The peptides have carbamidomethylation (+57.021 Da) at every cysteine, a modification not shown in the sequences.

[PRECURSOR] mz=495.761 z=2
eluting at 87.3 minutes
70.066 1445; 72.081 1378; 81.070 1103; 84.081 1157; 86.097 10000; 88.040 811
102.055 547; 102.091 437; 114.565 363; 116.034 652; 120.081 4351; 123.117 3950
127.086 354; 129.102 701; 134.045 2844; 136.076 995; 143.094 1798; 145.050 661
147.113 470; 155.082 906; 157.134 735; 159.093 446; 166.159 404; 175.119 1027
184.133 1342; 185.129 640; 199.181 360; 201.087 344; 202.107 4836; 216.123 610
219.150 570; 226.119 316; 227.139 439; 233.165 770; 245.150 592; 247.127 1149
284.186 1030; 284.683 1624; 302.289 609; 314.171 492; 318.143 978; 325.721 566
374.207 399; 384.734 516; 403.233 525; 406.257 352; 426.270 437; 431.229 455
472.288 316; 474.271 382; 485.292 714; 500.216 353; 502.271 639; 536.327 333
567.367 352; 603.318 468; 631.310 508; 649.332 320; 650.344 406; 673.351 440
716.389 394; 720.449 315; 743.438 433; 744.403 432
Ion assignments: immonium P at 70.07, immonium L/I at 86.10, immonium D at 88.04, immonium E at 102.06, y1-H2O at 116.03, a2 at 127.09, y1 at 134.05, immonium Y at 136.08, b2 at 155.08, y2 at 247.13, internal LEA at 314.17, b3 at 318.14, internal PYL at 374.21, a4 at 403.23, b4 at 431.23, b6 at 673.35, b7 at 744.40
Likeliest peptide: GPYLLEALD, probability 0.98
Mods: none | Intensity explained: 36% | Cleavages seen: 6 of 8 | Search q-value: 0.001 | Cleavage: one end was not made by the enzyme | Stretches of unproven order: G1-P2, L5-E6

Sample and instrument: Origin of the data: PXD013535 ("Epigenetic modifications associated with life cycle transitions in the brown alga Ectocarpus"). The sample was sourced from Ectocarpus siliculosus. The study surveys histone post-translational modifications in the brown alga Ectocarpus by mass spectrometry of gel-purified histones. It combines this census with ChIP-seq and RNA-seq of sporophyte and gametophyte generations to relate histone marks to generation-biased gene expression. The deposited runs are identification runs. Protease used: trypsin. The fragmentation method was HCD, and the measurements were made on Q Exactive HF-X.